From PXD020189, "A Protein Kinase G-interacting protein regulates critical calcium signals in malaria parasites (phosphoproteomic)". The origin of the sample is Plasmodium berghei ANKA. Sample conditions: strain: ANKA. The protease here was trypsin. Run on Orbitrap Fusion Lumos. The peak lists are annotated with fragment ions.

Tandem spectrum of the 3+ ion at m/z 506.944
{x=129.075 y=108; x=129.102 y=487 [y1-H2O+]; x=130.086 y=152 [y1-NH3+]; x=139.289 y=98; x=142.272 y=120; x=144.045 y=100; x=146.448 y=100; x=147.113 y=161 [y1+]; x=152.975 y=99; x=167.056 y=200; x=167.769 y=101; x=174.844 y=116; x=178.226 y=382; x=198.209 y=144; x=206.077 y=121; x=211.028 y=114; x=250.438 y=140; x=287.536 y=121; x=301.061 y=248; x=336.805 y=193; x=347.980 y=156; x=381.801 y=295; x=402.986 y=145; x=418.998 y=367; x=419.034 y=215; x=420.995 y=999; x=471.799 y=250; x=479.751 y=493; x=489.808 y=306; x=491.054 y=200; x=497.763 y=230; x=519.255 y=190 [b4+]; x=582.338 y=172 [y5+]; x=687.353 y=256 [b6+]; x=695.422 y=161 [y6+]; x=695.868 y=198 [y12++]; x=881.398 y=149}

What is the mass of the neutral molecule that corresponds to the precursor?
A neutral mass of 1517.810 Da follows from (m/z − 1.00728) × 3.

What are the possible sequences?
{"KFNEPAHIINAHK": "almost certain, 99%"}

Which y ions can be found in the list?
y1, y5, y6 and y12.

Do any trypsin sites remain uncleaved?
The count is 1, after K1.

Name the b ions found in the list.
b4 and b6.